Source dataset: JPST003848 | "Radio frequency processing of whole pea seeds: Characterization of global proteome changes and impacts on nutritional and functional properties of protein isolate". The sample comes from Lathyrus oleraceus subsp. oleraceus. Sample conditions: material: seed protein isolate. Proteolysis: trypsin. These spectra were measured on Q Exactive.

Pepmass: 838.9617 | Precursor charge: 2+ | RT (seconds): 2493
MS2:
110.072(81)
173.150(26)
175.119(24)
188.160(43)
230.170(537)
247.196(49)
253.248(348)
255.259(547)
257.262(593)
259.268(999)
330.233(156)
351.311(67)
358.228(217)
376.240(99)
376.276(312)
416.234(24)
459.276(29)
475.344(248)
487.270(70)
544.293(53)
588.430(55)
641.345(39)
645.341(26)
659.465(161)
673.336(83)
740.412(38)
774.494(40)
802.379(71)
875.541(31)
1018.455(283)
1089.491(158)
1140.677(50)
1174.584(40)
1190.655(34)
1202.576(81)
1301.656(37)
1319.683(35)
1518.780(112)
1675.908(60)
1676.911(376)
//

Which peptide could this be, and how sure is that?
[+229.1629]-QQ[+0.9840]GEETDAIVK[+229.1629], 0.99

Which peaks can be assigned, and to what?
376.276 = y1; 475.344 = y2; 588.430 = y3; 659.465 = y4; 774.494 = y5; 875.541 = y6; 1190.655 = y9; 1319.683 = y10; 358.228 = b1; 487.270 = b2; 544.293 = b3; 673.336 = b4; 802.379 = b5; 1018.455 = b7; 1089.491 = b8; 1202.576 = b9; 330.233 = a1; 459.276 = a2; 645.341 = a4; 1174.584 = a9; 1676.911 = precursor; 230.170 = tag ion